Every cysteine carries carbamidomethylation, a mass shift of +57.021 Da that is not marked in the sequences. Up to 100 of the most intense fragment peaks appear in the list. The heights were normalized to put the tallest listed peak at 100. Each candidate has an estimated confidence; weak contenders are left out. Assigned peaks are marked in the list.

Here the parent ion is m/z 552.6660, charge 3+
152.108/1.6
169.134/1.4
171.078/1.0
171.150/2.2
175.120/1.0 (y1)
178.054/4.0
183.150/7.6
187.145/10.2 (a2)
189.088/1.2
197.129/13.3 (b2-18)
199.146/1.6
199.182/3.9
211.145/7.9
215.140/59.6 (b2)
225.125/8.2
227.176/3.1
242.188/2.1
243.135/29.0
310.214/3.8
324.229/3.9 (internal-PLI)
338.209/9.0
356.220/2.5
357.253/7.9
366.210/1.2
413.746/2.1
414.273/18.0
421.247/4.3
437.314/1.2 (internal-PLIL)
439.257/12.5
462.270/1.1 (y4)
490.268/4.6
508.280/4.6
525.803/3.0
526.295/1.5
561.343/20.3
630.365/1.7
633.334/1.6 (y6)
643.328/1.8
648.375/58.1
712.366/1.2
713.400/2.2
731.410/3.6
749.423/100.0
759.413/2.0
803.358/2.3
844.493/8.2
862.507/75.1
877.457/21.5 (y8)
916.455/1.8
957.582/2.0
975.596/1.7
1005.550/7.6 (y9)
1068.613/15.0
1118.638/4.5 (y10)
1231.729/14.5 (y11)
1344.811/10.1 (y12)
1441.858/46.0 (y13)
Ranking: {"LTPLILKPFGNSISR": 0.99}
Mods: none | Error: -0.5 ppm | Cleavages seen: 9 of 14 | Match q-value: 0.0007 | Protein's organism: Homo sapiens | Residues whose order the peaks leave open: L1-T2, P8-F9, G10-N11, S12-S14

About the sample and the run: Organism(s): Homo sapiens. The protein sample was treated with trypsin for digestion. Run on Orbitrap Exploris 480. Fragment peaks have been charge-reduced to 1+ wherever their charge could be determined.